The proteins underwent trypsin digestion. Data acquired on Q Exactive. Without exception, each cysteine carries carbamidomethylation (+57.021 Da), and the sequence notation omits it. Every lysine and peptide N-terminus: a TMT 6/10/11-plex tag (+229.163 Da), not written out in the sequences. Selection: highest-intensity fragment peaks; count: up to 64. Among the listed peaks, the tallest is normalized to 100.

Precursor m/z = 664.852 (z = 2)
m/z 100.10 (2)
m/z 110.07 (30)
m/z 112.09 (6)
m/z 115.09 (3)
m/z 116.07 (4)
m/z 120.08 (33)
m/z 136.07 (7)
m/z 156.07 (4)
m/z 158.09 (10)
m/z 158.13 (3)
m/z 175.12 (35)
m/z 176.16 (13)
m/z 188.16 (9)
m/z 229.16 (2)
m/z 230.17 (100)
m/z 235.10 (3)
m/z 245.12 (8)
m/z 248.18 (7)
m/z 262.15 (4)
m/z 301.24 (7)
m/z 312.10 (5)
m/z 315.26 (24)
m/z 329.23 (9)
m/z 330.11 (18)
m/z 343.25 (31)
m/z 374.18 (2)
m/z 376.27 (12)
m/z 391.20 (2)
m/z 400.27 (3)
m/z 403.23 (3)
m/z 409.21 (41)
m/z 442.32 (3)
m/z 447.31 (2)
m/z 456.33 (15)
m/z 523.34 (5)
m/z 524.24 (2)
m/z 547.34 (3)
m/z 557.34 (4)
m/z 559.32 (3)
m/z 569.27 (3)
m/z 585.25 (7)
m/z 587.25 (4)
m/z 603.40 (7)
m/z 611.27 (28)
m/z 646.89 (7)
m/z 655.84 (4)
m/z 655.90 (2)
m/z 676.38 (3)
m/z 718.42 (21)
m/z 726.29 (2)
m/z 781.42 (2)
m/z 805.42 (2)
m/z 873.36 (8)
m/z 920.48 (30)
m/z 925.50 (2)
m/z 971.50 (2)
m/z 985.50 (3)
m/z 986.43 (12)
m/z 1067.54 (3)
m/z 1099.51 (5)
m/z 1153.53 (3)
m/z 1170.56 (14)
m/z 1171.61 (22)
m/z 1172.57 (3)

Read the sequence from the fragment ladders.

Precursor neutral mass is 1327.689 Da (m/z 664.852, charge state 2+).

Starting from water plus a proton (19.018), the y series reads from the C-terminus:
y1 175.12: +156.10 = R
y2 262.15: +87.03 = S
y3 409.21: +147.06 = F
y4 524.24: +115.03 = D
y5 611.27: +87.03 = S
y6 726.29: +115.02 = D
y7 873.36: +147.07 = F
Taking the last y ion from MH+ leaves 455.34 = tentatively L/I + L/I, after taking off the terminal +229.16

b series (read from the N-terminus; start 1.007, a proton):
b1 343.25: +342.24 = L/I with the terminal +229.16
b2 456.33: +113.08 = L/I
b3 603.40: +147.07 = F
b4 718.42: +115.02 = D
b6 920.48: +202.06 = a gap consistent with A + M, or D + S
b7 1067.54: +147.06 = F
MH+ - H2O - last b ion: 243.15 = a gap consistent with R + S

The peptide that matches is ILFDSDFSR, with a calculated mass of 1327.698 Da. Note that the steps do not separate L from I.

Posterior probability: 99%
Assigned peaks:
mz,ion
112.09,imm(R-NH3)
120.08,imm(F)
158.09,y1-NH3+
175.12,y1+
230.17,cleaved tag
235.10,internal FS
245.12,y2-NH3+
262.15,y2+
315.26,a1+
343.25,b1+
391.20,y3-H2O+
409.21,y3+
456.33,b2+
524.24,y4+
603.40,b3+
611.27,y5+
655.84,prec-H2O++
718.42,b4+
726.29,y6+
873.36,y7+
920.48,b6+
1067.54,b7+